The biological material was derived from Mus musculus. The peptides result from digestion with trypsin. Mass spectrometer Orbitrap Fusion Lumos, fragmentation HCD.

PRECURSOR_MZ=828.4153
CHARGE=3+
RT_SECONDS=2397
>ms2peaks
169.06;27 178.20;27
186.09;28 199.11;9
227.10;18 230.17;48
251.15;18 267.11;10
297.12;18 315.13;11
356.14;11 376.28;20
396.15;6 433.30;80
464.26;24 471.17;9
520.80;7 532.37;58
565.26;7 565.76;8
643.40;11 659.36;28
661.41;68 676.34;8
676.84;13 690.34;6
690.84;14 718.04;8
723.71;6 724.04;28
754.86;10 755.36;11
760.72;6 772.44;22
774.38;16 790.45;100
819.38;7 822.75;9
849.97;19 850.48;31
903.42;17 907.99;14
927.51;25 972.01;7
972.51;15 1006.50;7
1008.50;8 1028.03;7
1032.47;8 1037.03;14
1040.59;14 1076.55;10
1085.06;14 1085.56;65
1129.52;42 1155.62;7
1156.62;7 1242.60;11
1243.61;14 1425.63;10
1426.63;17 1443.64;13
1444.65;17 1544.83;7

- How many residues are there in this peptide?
  The peptide is 18 residues long.

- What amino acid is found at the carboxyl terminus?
  K (lysine).

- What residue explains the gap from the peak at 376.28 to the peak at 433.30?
  Subtraction gives 57.02, which matches the residue mass of glycine (G) (57.02).

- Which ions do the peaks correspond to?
  376.28 = y1, 433.30 = y2, 532.37 = y3, 661.41 = y4, 790.45 = y5, 927.51 = y6, 464.26 = y6 2+, 1040.59 = y7, 520.80 = y7 2+, 1155.62 = y8, 849.97 = y11 2+, 972.01 = y13 2+, 1085.06 = y15 2+, 723.71 = y15 3+, 315.13 = b3, 1443.64 = b11, 643.40 = y4-H2O, 772.44 = y5-H2O, 1076.55 = y15-NH3 2+, 169.06 = b2-H2O, 297.12 = b3-H2O, 1425.63 = b11-H2O, 822.75 = precursor-NH3 3+, 186.09 = internal GQ, 199.11 = internal PE-CO, 227.10 = internal PE, 251.15 = internal LH, 267.11 = internal HE, 356.14 = internal PEE, 396.15 = internal HEE, 471.17 = internal PEED, 659.36 = internal EDGK(+229.16), 230.17 = intact tag, 850.48 = y11 2+ M+1, 972.51 = y13 2+ M+1, 1156.62 = y8 M+1, 1444.65 = b11 M+1

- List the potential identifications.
  1) EGQPEEDGK(+229.16)EDLHEEVGK(+229.16) | 99%